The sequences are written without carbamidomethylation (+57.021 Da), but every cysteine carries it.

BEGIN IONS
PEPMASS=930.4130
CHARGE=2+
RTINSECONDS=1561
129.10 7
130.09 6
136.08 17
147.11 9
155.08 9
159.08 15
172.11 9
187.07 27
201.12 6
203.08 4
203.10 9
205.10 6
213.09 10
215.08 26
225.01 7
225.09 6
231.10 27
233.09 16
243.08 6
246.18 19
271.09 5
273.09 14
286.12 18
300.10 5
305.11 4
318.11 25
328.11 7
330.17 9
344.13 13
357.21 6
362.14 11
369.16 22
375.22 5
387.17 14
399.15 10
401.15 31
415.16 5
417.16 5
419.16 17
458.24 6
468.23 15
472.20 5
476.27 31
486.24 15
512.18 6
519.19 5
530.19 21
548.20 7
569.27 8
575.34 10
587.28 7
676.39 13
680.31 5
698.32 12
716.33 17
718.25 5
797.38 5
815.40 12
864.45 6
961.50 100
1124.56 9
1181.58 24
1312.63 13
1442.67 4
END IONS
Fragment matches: 129.10 = y1-H2O | 130.09 = y1-NH3 | 136.08 = Imm-Y | 147.11 = y1 | 155.08 = int(PG) | 159.08 = a2 | 187.07 = b2 | 201.12 = int(TV) | 203.08 = int(AM) | 203.10 = int(TE-CO) | 205.10 = int(MT-CO) | 213.09 = int(TE-H2O) | 215.08 = int(MT-H2O) | 231.10 = int(TE) | 233.09 = int(MT) | 246.18 = y2 | 286.12 = int(PGM) | 300.10 = b3-H2O | 318.11 = b3 | 330.17 = int(VTE) | 344.13 = int(MTE-H2O) | 357.21 = y3-H2O | 362.14 = int(MTE) | 375.22 = y3 | 387.17 = int(PGMT) | 401.15 = b4-H2O | 419.16 = b4 | 476.27 = y4 | 486.24 = int(PGMTV) | 530.19 = b5-H2O | 548.20 = b5 | 575.34 = y5 | 587.28 = int(PGMTVT) | 676.39 = y6 | 718.25 = b7-H2O | 864.45 = y8 | 961.50 = y9 | 1124.56 = y10 | 1181.58 = y11 | 1312.63 = y12
Best candidate: DAMTEMGYPGMTVTEVK (99%)
Bond coverage: 14 of 16; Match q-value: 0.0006; Organism: Kuenenia stuttgartiensis; Stretches of unproven order: D1-A2, G10-M11

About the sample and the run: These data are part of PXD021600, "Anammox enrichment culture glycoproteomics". Species listed for the study: Candidatus Kuenenia stuttgartensis and Candidatus Brocadia sapporoensis. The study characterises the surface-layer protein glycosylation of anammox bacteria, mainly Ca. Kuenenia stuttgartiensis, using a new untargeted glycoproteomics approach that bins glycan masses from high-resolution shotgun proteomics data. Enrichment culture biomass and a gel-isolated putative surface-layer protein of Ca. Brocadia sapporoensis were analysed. Sample details: material: enrichment culture biomass. Proteins were digested with trypsin. Instrument used: Q Exactive. Fragmentation used: HCD.